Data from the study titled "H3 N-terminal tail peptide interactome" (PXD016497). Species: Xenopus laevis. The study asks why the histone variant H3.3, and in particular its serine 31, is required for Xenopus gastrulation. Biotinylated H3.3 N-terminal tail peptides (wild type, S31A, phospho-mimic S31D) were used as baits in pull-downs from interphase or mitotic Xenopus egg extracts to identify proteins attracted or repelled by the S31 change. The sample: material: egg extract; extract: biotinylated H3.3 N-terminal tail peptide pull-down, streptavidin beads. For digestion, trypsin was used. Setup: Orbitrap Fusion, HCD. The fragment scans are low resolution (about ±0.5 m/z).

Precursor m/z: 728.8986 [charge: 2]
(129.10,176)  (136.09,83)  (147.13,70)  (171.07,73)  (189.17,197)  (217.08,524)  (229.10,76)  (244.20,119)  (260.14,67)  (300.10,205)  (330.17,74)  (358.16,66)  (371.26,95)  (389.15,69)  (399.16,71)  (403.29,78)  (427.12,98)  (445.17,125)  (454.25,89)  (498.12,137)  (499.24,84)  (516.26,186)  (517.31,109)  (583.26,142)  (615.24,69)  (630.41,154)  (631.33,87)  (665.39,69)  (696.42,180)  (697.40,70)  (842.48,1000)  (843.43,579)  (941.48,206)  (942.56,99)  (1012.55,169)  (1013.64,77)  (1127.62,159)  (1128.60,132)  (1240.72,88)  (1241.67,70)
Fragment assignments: y1 +K at 147.13, y2 +L at 260.14, y3 +E at 389.15, y4 +K at 517.31, y5 +I at 630.41, y7 +PD at 842.48, y8 +V at 941.48, y9 +A at 1012.55, y10 +D at 1127.62, y11 +L at 1240.72, b2 +SE at 217.08, b3 +L at 330.17, b4 +D at 445.17, b5 +A at 516.26, b6 +V at 615.24, y1-H2O at 129.10, y3-H2O at 371.26, b4-H2O at 427.12, b5-H2O at 498.12, a2 at 189.17, y7 13C at 843.43, y8 13C at 942.56, y9 13C at 1013.64, y10 13C at 1128.60, y11 13C at 1241.67
Best candidate: SELDAVPDIKELK - 0.99
Modifications: none
Calculated mass: 1455.7821 Da
Precursor neutral mass: 1455.783 Da
Residues the ladder does not order: S1-E2, P7-D8